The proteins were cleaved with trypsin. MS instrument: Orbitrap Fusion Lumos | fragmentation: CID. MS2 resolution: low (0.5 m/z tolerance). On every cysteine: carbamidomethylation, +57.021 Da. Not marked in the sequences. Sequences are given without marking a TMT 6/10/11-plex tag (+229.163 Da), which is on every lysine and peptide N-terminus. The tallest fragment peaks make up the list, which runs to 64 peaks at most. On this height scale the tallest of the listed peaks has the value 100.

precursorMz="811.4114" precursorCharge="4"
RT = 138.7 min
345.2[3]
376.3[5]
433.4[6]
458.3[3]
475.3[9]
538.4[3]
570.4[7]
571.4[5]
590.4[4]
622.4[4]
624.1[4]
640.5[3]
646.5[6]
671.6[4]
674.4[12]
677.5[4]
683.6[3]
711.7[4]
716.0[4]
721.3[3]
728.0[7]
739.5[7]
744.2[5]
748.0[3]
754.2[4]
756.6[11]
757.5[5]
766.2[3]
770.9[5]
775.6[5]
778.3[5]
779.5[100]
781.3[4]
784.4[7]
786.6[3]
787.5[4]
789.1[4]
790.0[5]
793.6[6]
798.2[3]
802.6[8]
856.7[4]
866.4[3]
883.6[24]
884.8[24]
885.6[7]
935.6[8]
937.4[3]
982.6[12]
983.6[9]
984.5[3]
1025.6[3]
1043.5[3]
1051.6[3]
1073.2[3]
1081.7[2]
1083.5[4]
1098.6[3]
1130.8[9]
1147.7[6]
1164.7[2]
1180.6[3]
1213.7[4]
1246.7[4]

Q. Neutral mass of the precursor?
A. By the relation M = (m/z − 1.00728) × 4, M is 3241.616 Da.

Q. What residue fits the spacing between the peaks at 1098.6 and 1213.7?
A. gap=115.1; residue=aspartate (D); residue mass=115.0

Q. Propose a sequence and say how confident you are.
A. EEWPLVDDCTGVTGYHEQLTIHGK
Probability: 0.99

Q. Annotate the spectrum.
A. y1 = 376.3, y2 = 433.4, y3 = 570.4, b3 = 674.4, y4 = 683.6, y11^2 = 756.6, y15^2 = 935.6, y7 = 1025.6, y17^2 = 1073.2, b7 = 1098.6, y18^2 = 1130.8, b8 = 1213.7

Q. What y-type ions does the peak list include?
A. y1, y2, y3, y4, y7, y11, y15, y17 and y18.